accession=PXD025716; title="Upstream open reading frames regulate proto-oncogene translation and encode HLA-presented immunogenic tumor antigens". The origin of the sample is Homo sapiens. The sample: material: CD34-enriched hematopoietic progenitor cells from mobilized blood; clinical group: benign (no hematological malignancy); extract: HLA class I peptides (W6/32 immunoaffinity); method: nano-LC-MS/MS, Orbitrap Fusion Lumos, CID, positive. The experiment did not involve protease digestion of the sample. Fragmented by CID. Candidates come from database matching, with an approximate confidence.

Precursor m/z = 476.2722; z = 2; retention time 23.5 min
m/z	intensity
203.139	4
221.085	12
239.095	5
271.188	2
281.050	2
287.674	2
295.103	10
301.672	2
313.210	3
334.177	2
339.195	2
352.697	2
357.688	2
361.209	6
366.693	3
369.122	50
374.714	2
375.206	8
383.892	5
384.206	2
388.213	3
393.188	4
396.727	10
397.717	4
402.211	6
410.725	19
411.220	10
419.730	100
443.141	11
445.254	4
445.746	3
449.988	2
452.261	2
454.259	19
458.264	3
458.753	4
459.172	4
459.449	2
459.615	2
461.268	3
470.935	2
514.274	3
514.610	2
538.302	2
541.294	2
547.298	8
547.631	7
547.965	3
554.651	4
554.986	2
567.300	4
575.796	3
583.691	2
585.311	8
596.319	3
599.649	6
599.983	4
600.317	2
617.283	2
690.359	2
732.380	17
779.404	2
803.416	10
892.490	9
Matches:
  RRTSTFAL, probability 95%
Precursor mass error: +0.1 ppm | From protein: Cytochrome b-c1 complex subunit 9 (UQCR10, Q9UDW1) | Position in protein: 16-23 | Protein's organism: Homo sapiens | Measured neutral mass: 950.530 Da
Fragment ions:
y2 203.139
b5++ 301.672
b2 313.210
b6-NH3++ 366.693
b6++ 375.206
b7-NH3++ 402.211
b7++ 410.725
b5-NH3 585.311
b6-NH3 732.380
b7-NH3 803.416